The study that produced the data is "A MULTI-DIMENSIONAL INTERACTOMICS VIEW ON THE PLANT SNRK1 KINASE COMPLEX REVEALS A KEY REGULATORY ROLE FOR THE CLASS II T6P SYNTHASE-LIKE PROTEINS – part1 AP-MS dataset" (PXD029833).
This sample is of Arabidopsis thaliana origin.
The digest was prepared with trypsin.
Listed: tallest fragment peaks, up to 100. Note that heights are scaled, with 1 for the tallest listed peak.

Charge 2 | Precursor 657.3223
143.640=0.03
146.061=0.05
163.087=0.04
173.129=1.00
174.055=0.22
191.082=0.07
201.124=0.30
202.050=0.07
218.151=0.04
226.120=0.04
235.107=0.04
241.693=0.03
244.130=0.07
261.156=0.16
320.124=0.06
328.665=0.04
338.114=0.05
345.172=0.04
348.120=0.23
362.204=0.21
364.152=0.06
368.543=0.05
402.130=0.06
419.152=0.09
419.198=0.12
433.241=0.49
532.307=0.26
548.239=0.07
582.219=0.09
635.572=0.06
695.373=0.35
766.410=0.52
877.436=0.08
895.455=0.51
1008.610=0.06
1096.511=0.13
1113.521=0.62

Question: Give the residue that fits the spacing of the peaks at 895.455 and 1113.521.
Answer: Subtraction gives 218.066, which matches the residue mass of tryptophan (W) with dioxidation (218.069).

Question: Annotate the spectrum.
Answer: y2+ 261.156; y3+ 362.204; y4+ 433.241; y5+ 532.307; y6+ 695.373; y7+ 766.410; y8+ 895.455; y9+ 1113.521; b2+ 201.124; b4+ 548.239; y2-NH3+ 244.130; y8-H2O+ 877.436; a2+ 173.129; int. AY 235.107; int. W(+31.99)E-CO 320.124; int. W(+31.99)E 348.120; int. EAY 364.152; int. W(+31.99)EAY 582.219

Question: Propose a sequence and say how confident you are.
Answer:
1) SLW(+31.99)EAYVATNK (prob. 90%)